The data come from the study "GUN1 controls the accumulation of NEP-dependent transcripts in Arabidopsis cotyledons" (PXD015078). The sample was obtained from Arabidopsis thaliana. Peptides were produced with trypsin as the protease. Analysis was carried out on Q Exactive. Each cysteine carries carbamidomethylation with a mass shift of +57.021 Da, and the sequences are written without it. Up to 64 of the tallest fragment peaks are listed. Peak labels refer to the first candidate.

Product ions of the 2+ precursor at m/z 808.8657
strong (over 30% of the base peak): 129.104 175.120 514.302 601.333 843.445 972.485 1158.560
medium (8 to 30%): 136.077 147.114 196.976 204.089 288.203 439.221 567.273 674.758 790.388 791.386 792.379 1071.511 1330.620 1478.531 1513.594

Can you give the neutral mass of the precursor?
1615.717 Da, obtained as 2 × (m/z − 1.00728).

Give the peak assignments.
175.12 is y1+ | 288.20 is y2+ | 514.30 is y4+ | 601.33 is y5+ | 843.45 is y7+ | 972.49 is y8+ | 1158.56 is y10+ | 1330.62 is y12+

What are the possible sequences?
GGGDGDSVENQSPELR (0.99)

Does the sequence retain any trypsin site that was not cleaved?
None present.